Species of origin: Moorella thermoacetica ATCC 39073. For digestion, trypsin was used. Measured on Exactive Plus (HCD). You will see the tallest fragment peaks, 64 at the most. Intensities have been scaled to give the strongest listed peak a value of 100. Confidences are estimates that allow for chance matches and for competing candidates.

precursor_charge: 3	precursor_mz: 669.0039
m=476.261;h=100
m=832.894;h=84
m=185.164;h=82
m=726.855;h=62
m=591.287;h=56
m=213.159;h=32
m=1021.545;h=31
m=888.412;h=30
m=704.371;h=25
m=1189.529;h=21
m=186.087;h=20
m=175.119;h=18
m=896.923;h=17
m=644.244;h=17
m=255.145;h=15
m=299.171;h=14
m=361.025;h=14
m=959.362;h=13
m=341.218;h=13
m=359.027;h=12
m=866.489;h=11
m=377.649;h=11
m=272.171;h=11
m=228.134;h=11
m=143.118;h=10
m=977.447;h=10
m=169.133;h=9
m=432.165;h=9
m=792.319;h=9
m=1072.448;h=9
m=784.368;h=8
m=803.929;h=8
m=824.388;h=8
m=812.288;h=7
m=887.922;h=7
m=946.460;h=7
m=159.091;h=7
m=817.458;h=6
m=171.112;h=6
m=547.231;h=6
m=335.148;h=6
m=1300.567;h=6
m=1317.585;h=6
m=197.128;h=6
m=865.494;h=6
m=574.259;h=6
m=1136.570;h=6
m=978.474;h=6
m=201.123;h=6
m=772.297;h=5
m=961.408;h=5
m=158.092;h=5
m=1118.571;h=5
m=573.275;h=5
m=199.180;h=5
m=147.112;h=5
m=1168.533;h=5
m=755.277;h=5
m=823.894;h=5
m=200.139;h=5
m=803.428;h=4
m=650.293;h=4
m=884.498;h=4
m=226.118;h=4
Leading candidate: LARPDC[+57.0215]RDGFLLDGFPR (prob. 0.90)
Modifications: carbamidomethylation on C6
Monoisotopic mass: 2004.0000 Da
Error: -5.0 ppm
Cleavages seen: 12 of 16
Source protein: Adenylate kinase (adk, A0A1J5NL49)
Protein positions: 72-88
Species: Neomoorella thermoacetica
Observed mass: 2003.990 Da
Labelled peaks:
y1-NH3 158.092
y1 175.119
y2-NH3 255.145
y2 272.171
int(DC[+57.0215]R) 432.165
y4 476.261
y5-H2O 573.275
y5-NH3 574.259
y5 591.287
int(PDC[+57.0215]RD) 644.244
y6 704.371
y12(2+) 726.855
y13(2+) 784.368
y7 817.458
y14-H2O(2+) 823.894
y14-NH3(2+) 824.388
y14(2+) 832.894
y16(2+) 946.460
y9 1021.545
y10 1136.570